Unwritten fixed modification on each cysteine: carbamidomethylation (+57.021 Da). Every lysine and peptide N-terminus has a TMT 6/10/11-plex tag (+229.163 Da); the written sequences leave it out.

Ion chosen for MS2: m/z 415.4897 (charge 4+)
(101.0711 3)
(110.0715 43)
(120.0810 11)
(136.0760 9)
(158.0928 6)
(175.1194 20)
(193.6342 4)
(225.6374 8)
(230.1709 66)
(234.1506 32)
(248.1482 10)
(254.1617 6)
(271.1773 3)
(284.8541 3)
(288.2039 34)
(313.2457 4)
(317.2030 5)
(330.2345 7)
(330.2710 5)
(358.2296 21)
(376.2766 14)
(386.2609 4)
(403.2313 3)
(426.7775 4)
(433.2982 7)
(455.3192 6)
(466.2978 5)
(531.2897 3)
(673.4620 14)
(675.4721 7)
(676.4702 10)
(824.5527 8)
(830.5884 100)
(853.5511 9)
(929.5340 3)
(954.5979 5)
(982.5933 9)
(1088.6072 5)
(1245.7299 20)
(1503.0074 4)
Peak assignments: 175.1194 = y1 +R | 288.2039 = y2 +L | 403.2313 = y3 +D | 531.2897 = y4 +Q | 358.2296 = b1 +Q | 248.1482 = b2^2+ +H | 426.7775 = b3^2+ +K | 284.8541 = b3^3+ | 158.0928 = y1-NH3 | 271.1773 = y2-NH3 | 330.2345 = a1 | 824.5527 = a3 | 101.0711 = immonium Q | 110.0715 = immonium H | 120.0810 = immonium F | 230.1709 = whole tag
Sequence: QHKEFQDLR
Conf.: 0.99
Formula: C68[13C]8H121N19[15N]2O20
Calculated monoisotopic mass: 1657.9306 Da
Cleavages seen: 7 of 8
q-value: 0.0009
Protein match: mRNA export factor GLE1 (GLE1, Q53GS7)
Location: 180-188
Neutral mass: 1657.930 Da
Residues the ladder does not order: E4-F5

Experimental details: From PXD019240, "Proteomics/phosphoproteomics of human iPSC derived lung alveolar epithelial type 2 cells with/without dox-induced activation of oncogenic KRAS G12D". Species sampled: Homo sapiens. Conditions of this sample: strain: iPSC line with NKX2-1 GFP and SFTPC tdTomato reporters; material: iPSC-derived alveolar epithelial type 2 cells; genotype: doxycycline-inducible KRAS G12D in AAVS1; extract: whole proteome; tmt mix: doxycycline vs vehicle. Cleaved with trypsin. The measurements were made on Q Exactive HF-X. Multiply charged fragments may be listed at their singly charged m/z, since the data were charge-deconvoluted.